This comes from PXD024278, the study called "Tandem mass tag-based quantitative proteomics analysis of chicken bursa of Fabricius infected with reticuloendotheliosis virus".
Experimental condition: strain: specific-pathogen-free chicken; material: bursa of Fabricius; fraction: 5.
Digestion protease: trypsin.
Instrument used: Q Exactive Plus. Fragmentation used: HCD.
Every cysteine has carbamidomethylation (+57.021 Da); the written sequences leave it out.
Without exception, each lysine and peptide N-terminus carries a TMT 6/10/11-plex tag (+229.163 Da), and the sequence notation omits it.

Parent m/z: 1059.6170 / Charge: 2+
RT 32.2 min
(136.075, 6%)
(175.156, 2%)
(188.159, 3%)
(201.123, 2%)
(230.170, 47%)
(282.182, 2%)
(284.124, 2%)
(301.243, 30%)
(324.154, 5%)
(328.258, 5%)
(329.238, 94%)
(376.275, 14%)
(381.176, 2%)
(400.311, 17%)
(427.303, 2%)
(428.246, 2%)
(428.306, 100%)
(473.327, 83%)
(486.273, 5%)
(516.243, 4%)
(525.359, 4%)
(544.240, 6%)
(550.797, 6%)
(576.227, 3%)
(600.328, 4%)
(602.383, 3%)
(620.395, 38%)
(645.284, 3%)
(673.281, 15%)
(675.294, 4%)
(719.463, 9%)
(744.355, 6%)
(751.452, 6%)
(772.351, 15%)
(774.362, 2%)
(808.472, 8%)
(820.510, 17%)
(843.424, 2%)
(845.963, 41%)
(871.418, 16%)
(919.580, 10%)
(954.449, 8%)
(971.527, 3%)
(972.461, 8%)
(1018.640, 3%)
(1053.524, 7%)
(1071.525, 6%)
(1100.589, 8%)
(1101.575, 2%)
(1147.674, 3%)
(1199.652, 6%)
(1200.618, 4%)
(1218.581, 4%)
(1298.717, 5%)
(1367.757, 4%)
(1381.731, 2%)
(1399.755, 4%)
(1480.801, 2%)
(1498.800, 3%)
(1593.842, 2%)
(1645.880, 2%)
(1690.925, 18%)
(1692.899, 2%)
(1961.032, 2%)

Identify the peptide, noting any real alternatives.
VVPPEGYEVVTVFPK, probability 99%

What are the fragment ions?
b2 = 428.306 | b1 = 329.238 | y2 = 473.327 | tag ion = 230.170 | y13++ = 845.963 | y3 = 620.395 | a1 = 301.243 | y13 = 1690.925 | y5 = 820.510 | a2 = 400.311 | internal-PPEGYE = 673.281 | y1 = 376.275 | y6 = 919.580 | y4 = 719.463 | b8 = 1100.589 | b6 = 808.472 | internal-PPEGY = 544.240 | b5 = 751.452 | b9 = 1199.652 | imm(Y) = 136.075 | b10 = 1298.717 | internal-PPE = 324.154 | b3 = 525.359 | internal-PEGYEV = 675.294 | b11 = 1399.755 | y3-H2O = 602.383 | b7 = 971.527 | internal-PEGYE = 576.227 | y7 = 1018.640 | internal-PPEG = 381.176 | internal-PEG = 284.124 | internal-VT = 201.123

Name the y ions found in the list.
y1, y2, y3, y4, y5, y6, y7 and y13.

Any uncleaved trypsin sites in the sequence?
None were missed.